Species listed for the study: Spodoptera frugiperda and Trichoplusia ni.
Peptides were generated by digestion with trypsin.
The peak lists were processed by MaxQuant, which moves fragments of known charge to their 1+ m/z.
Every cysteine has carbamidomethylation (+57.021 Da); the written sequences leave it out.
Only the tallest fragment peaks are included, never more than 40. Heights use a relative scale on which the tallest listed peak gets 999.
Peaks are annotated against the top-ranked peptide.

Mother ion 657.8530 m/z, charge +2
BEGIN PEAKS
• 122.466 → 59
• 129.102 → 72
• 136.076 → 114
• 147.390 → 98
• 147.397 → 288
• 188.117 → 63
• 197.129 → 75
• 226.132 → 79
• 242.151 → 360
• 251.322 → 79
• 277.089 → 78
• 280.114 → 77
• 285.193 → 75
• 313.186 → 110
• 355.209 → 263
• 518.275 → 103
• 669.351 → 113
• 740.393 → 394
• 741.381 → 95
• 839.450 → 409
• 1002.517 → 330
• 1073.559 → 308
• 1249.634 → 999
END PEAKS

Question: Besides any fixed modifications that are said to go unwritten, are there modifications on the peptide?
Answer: No, nothing to report.

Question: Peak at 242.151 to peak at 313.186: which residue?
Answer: Subtraction gives 71.035, which matches the residue mass of alanine (A) (71.037).

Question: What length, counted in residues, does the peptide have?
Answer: Length: 12 residues.

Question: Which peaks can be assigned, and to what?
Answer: 839.450 = y7; 740.393 = y6; 242.151 = b3; 1002.517 = y8; 1073.559 = y9; 355.209 = y3; 136.076 = imm(Y); 669.351 = y5; 313.186 = b4; 285.193 = a4; 129.102 = y1-H2O

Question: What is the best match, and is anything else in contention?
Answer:
* AAVAYVAWQHAK (0.99)

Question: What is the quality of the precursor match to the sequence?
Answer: theoretical_mz=657.8513; error=+2.6 ppm.

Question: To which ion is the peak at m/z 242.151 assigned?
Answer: For m/z 242.151, the assignment is b3: the first 3 residues (AAV), charge 1+.